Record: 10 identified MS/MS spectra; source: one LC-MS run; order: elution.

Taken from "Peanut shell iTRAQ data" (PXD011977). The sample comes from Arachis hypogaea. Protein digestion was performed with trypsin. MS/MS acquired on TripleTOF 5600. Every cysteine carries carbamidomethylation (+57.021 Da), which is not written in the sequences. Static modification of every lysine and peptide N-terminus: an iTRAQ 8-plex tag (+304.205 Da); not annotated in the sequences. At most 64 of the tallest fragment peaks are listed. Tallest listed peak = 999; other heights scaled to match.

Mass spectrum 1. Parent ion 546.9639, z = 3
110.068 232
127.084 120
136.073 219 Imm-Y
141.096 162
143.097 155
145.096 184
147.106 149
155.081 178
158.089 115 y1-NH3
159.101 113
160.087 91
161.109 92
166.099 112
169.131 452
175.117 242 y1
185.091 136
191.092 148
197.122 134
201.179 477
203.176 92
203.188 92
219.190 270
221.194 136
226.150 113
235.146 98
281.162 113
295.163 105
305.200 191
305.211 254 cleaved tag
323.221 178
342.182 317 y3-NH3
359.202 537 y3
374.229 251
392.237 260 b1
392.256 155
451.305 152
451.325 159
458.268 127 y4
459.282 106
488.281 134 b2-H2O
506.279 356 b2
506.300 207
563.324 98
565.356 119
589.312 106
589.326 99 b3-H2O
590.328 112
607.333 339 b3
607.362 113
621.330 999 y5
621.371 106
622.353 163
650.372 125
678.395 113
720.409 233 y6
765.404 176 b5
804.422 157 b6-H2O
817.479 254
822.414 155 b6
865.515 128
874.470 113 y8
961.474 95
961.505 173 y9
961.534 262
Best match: SNTASGPVYVPSR
Estimated confidence: firm

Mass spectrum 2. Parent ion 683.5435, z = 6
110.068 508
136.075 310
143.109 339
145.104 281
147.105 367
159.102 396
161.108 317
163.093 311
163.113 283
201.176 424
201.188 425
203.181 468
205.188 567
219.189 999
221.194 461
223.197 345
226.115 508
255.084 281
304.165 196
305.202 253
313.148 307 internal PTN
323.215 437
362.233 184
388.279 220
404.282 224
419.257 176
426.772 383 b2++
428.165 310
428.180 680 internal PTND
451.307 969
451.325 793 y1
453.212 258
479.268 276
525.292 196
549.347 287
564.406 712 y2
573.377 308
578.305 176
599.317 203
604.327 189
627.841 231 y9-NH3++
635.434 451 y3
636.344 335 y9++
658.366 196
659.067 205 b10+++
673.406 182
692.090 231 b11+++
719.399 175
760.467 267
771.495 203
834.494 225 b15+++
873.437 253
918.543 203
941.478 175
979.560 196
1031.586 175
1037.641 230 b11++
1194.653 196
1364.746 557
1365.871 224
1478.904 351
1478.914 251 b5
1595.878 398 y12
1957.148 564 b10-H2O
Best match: KDGHKPGLQTVPTNDPQVQDAANHAIK
Estimated confidence: good

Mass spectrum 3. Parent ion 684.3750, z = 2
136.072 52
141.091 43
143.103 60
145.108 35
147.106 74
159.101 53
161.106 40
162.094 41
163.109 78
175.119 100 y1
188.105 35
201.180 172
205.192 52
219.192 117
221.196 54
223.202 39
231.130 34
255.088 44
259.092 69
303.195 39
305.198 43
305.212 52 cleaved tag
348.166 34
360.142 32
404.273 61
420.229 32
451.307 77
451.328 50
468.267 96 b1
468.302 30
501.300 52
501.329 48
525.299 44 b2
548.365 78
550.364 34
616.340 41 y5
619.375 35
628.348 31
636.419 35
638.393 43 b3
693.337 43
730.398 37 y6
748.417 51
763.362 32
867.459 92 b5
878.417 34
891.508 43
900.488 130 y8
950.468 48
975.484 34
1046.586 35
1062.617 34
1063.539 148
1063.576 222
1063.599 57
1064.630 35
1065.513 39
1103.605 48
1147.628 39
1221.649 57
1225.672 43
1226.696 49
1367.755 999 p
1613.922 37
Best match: YGINDNLVR
Estimated confidence: good

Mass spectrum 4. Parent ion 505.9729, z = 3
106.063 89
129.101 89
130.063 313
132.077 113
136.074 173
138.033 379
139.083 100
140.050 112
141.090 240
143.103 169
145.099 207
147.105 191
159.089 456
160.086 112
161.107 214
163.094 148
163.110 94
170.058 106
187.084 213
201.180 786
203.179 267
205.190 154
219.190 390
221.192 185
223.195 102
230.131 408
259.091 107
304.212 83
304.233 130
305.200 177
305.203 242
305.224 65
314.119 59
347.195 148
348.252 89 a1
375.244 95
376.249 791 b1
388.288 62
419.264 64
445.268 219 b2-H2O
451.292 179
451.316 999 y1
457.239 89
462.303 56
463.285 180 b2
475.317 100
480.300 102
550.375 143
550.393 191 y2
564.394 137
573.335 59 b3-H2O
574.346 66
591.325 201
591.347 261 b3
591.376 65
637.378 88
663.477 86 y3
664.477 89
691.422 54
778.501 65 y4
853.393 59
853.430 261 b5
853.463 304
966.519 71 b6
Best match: ASQFDLVK
Estimated confidence: firm

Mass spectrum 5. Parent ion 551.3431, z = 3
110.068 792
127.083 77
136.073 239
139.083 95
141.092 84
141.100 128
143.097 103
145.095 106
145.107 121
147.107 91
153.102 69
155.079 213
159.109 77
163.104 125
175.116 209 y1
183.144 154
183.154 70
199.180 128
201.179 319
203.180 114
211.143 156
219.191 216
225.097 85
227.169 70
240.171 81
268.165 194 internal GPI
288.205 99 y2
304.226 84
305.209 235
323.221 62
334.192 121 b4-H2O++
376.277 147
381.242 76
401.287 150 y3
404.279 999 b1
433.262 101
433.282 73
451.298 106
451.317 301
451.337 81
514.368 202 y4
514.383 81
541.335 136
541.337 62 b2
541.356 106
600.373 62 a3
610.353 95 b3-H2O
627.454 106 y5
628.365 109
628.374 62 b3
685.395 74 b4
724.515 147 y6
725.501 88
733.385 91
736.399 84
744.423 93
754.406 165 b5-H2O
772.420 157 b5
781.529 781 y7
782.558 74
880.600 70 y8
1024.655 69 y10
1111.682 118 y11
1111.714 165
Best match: VHSGSVGPIIIIR
Estimated confidence: firm

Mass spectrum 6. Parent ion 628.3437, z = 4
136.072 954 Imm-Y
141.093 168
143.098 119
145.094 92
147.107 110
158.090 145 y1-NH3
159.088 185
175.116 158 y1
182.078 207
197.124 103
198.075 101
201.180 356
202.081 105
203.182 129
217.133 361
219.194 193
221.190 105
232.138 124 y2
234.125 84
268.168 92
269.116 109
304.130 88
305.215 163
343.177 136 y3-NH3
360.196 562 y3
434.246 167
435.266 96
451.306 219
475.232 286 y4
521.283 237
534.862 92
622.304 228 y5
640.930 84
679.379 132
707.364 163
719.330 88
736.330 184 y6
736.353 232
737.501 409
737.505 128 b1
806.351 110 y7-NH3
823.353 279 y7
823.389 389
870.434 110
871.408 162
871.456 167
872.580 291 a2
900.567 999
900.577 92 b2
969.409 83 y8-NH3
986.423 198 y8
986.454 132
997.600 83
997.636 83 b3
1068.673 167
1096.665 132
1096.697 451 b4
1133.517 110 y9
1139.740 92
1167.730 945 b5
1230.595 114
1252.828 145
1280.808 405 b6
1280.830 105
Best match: KYPVALPFYSNFDQGR
Estimated confidence: firm

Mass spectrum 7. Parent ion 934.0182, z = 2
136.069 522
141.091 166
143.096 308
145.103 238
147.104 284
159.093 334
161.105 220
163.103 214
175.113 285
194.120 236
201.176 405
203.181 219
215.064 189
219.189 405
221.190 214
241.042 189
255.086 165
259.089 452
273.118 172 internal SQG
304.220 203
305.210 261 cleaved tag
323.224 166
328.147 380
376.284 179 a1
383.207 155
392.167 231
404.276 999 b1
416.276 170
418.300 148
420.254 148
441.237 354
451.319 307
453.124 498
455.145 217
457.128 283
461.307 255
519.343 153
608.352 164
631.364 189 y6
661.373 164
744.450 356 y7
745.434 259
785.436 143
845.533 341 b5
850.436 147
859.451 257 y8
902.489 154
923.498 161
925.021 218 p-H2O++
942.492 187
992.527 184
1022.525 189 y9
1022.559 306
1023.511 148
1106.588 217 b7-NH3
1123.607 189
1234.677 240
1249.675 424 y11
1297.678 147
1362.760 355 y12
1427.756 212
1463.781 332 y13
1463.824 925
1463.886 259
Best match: VTLNIYDLSQGLAR
Estimated confidence: firm

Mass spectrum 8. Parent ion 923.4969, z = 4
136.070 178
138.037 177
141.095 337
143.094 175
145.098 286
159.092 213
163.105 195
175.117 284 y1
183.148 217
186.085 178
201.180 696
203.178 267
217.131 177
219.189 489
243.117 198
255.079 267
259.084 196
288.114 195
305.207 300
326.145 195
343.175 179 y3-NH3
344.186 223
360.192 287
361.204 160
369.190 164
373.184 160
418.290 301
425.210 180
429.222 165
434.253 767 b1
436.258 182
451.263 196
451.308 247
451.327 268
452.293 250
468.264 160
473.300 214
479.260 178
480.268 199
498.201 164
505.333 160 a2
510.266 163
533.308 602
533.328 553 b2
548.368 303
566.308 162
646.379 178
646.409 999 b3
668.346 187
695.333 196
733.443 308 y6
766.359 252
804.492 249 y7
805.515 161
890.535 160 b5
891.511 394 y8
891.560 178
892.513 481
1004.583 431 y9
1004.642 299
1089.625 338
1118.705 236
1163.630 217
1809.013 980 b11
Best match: EVLPFQEGDGKPPQGVSEALLSAFLIGQR
Estimated confidence: good

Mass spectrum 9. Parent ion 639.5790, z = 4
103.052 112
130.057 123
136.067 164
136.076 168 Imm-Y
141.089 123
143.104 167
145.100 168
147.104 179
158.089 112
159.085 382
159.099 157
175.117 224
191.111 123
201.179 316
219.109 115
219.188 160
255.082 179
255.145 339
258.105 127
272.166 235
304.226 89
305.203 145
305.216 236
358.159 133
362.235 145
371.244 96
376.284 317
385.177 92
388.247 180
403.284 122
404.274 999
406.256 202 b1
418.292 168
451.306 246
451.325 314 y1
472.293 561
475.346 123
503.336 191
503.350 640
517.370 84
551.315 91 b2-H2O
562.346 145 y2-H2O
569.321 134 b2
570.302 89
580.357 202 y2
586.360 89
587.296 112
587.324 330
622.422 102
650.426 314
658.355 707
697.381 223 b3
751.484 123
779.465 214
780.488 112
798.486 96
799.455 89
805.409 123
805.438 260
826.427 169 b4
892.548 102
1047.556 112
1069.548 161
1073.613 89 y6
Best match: TYQEWGWNIFQAFEK
Estimated confidence: good

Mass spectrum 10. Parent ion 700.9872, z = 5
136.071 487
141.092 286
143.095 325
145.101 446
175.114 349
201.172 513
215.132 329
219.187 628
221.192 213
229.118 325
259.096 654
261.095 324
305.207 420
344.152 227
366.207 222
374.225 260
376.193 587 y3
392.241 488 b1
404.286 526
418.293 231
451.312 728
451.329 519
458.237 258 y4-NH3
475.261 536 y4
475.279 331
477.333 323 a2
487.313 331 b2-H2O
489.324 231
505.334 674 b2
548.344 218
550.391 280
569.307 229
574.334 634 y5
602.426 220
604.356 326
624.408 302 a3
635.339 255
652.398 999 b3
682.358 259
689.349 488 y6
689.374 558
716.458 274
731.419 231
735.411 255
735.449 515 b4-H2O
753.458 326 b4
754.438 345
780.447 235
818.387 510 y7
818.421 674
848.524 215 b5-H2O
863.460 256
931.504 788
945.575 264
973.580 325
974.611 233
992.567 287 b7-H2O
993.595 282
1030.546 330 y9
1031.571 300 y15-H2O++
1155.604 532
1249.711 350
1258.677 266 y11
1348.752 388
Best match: SLFTIGSLPSNKLEFEVVLEDVVSNR
Estimated confidence: good